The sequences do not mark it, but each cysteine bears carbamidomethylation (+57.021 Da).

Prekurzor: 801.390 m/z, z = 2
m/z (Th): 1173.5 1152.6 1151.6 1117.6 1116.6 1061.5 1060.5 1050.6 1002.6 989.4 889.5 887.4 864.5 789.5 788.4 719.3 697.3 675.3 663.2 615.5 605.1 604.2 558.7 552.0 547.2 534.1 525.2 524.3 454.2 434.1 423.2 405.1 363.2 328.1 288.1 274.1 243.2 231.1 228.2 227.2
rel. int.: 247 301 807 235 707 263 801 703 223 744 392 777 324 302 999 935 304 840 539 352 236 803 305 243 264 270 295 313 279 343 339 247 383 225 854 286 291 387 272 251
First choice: DDGYTYVIAGLASEK (confident, 99%)
Chemical formula: C71H108N16O26 | Monoisotopic mass: 1600.7621 Da | Explained intensity: 48% | Cleavages seen: 11 of 14 | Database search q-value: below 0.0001 | Protein: Stage II sporulation protein B (spoIIB, P37575) | Organism: Bacillus subtilis
Fragment ions:
| m/z | ion |
|---|---|
| 231.1 | b2 |
| 288.1 | b3 |
| 363.2 | y3 |
| 434.1 | y4 |
| 534.1 | b5-H2O |
| 547.2 | y5 |
| 552.0 | b5 |
| 604.2 | y6 |
| 605.1 | y6 isotope |
| 675.3 | y7 |
| 788.4 | y8 |
| 789.5 | y8 isotope |
| 887.4 | y9 |
| 1050.6 | y10 |
| 1151.6 | y11 |
| 1152.6 | y11 isotope |

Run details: Source species: Bacillus subtilis subsp. subtilis NCIB 3610 = ATCC 6051 = DSM 10. Cell pellets lysed in 6 M guanidine HCl with heating, methanol precipitation, reduction/alkylation (TCEP/CAA) in urea, overnight trypsin digestion, Strata-X desalting; peptides analysed by nanoLC-MS/MS on Orbitrap instruments. Recorded for this sample: strain: NCIB 3610; material: pellicle biofilm cells; time: 28 h. Peptides were produced with trypsin as the protease. Ions fragmented via HCD. Low-resolution MS/MS; allow 0.5 m/z on fragment masses.